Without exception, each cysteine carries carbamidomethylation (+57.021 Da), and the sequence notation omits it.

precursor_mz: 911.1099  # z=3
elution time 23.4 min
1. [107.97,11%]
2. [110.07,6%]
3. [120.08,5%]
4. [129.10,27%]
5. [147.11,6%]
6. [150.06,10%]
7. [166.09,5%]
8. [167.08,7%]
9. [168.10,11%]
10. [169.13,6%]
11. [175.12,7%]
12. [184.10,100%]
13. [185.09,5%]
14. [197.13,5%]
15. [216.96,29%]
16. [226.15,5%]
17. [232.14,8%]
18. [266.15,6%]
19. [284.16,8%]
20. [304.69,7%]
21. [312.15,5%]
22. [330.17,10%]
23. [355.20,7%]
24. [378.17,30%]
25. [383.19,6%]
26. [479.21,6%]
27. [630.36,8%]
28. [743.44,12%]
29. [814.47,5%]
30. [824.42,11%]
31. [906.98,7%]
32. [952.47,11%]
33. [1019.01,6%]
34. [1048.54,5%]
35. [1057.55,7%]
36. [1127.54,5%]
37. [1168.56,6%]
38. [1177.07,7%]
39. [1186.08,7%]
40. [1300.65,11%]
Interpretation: KPYQLIAQDNEPEKPVADSETK(+100.02)M
Estimated confidence: 90%
Modifications: succinylation on K22; Formula: C118H187N29O43S; Error: +0.7 ppm; Explained intensity: 27%; Cleavages seen: 10 of 22; Protein match: Excitatory amino acid transporter 1 (Slc1a3, P56564); Position in protein: 521-543; Observed mass: 2730.308 Da
Assignments: y1 (150.06), b2 (226.15), PEK internal (355.20), y2 (378.17), PVAD internal (383.19), y3 (479.21), b5 (630.36), b6 (743.44), b7 (814.47), b18^2 (1019.01), b9 (1057.55), b21-H2O^2 (1168.56), b11 (1300.65)

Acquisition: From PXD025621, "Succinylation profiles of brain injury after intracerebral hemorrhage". Sample organism: Mus musculus. Sample details: strain: C57BL/6; material: brain tissue; treatment: sham (saline injection); time: 3 days after surgery; extract: succinyllysine-enriched peptides. Proteins were proteolysed with trypsin. For these measurements the instrument was Q Exactive HF and fragmentation was done by HCD.